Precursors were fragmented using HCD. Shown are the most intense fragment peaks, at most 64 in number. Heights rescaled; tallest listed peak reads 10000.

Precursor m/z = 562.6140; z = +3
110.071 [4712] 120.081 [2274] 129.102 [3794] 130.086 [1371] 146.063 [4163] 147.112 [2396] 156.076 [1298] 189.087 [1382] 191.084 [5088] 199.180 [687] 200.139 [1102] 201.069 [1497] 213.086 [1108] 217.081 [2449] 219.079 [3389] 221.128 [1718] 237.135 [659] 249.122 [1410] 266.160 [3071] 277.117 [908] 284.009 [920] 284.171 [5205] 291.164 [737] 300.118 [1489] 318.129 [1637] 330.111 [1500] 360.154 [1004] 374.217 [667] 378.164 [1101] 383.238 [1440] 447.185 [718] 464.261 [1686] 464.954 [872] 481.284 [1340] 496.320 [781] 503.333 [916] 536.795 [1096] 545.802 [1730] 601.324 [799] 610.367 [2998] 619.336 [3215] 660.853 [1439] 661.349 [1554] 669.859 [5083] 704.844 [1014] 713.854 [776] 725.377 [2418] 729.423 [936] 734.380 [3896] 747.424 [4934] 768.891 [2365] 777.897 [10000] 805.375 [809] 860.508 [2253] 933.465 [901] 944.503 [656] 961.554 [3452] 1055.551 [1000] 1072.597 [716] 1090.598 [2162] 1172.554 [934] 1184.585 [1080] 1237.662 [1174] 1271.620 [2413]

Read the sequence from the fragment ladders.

The precursor has m/z 562.6140 and charge 3+, which gives a neutral mass of 1684.820 Da.

The y ions, taken from the C-terminus, build up from water plus a proton (19.018):
y1 147.112: +128.094 = K
y2 284.171: +137.059 = H
y3 383.238: +99.067 = V
y4 496.320: +113.082 = L/I
y5 610.367: +114.047 = N
y6 747.424: +137.057 = H
y7 860.508: +113.084 = L/I
y8 961.554: +101.046 = T
y9 1090.598: +129.044 = E
y10 1237.662: +147.064 = F
Going from the last y ion to the whole peptide (MH+): 448.17 = a gap of unknown composition

The steps fix [448.17]FETLHNLVHK, where a mass stands for residues that they leave open. Any L could be I.

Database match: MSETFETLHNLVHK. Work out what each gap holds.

Gap 448.17 -> MSET (448.163)
The whole peptide comes to 1684.824 Da, against 1684.820 measured.

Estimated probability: 99%
Ions assigned:
110.071 imm. H
120.081 imm. F
129.102 y1-H2O+
130.086 y1-NH3+
147.112 y1+
189.087 int(SE-CO)
191.084 a2+
201.069 b2-H2O+
217.081 int(SE)
219.079 b2+
221.128 int(TF-CO)
237.135 int(VH)
249.122 int(TF)
266.160 y2-H2O+
277.117 int(FE)
284.171 y2+
300.118 int(SET-H2O)
318.129 int(SET)
330.111 b3-H2O+
360.154 int(ETF-H2O)
374.217 y6++
378.164 int(ETF)
383.238 y3+
464.261 int(HNLV)
481.284 y8++
496.320 y4+
536.795 y9-H2O++
545.802 y9++
610.367 y5+
619.336 y10++
660.853 y11-H2O++
661.349 y11-NH3++
669.859 y11++
725.377 y12-H2O++
734.380 y12++
747.424 y6+
768.891 y13-H2O++
777.897 y13++
860.508 y7+
961.554 y8+
1072.597 y9-H2O+
1090.598 y9+
1237.662 y10+